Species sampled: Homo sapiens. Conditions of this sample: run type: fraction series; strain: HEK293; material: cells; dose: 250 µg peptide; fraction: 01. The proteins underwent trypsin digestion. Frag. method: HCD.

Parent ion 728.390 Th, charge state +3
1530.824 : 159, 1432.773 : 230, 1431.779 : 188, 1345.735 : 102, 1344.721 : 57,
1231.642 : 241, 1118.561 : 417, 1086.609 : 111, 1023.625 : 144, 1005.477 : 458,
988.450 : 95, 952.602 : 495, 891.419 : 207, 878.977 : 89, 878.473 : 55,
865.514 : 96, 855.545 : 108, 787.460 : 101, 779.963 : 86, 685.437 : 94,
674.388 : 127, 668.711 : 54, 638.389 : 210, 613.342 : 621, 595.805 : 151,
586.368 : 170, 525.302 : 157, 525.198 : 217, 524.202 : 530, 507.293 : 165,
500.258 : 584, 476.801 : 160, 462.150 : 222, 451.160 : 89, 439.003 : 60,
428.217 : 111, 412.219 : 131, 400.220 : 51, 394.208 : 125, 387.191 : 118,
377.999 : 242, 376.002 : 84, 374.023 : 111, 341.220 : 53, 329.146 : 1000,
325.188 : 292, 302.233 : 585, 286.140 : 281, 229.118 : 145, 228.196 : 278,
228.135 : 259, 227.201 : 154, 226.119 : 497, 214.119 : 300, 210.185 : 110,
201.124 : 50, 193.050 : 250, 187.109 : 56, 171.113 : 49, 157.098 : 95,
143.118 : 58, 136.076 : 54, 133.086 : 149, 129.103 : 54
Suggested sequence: [Carbamyl]-GLDVPQVSLIINYDLPNNR
Certainty: 99%
Modified residues: carbamylation on the N-terminus; Molecular formula: C96H155N27O31; Explained intensity: 40%; Backbone bonds with an ion: 10 of 18; From protein: Eukaryotic initiation factor 4A-III (EIF4A3, P38919); Species: Homo sapiens; Precursor neutral mass: 2182.148 Da; Residues whose order the peaks leave open: G1-L2, P5-Q6, V7-S8, N12-D14, P16-R19
What each peak is:
y4 500.258
y5 613.342
y8 1005.477
y9 1118.561
y10 1231.642
y11 1344.721
y13 1530.824
y15²⁺ 878.473
b2 214.119
b3 329.146
b4 428.217
y8-NH3 988.450
a4 400.220
internal-VPQ 325.188
internal-IIN 341.220
internal-PQVS 412.219
internal-PQVSL 525.302
internal-PQVSLI 638.389
Imm-Y 136.076
y15²⁺ M+1 878.977